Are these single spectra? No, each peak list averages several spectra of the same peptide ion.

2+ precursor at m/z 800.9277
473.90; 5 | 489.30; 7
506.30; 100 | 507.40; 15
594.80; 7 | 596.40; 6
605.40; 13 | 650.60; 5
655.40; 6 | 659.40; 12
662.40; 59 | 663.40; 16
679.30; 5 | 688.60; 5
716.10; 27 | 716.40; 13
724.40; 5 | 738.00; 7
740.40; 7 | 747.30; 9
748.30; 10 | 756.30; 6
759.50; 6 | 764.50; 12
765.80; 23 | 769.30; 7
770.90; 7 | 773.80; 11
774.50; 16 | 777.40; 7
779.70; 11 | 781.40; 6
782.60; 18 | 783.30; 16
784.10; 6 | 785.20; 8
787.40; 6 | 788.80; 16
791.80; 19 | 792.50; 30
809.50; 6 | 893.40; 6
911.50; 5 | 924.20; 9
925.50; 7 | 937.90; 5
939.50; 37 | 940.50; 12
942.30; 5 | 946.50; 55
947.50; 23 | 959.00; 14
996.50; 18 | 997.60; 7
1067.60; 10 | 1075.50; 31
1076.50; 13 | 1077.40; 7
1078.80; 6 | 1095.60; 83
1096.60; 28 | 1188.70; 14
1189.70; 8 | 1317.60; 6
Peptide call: AVLELEHFGVPFSR 99%
Modified residues: none; Calculated monoisotopic mass: 1599.8409 Da; Protein: Probable succinate dehydrogenase [ubiquinone] flavoprotein subunit, mitochondrial (sdh1, Q9UTJ7); Location: 142-155; Species: Schizosaccharomyces pombe
Annotated peaks: y4 = 506.30, b10 = 1095.60, y6 = 662.40, y8 = 946.50, b8 = 939.50, y9 = 1075.50, b10+i = 1096.60, y12(2+) = 716.10, y8+i = 947.50, precursor-H2O(2+) = 791.80, b9 = 996.50, y6+i = 663.40, b7-H2O = 774.50, y4+i = 507.40, y10 = 1188.70, y5 = 605.40, y9+i = 1076.50, b8+i = 940.50, a7 = 764.50, y11(2+) = 659.40, a10 = 1067.60, y10+i = 1189.70, y10(2+) = 594.80, b9+i = 997.60, y4-NH3 = 489.30, y7 = 809.50, y11 = 1317.60, b6 = 655.40, a8 = 911.50, y8(2+) = 473.90

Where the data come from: Sample: Schizosaccharomyces pombe. Tandem mass spectra were obtained by CID. Fragment m/z values are accurate only to about 0.5.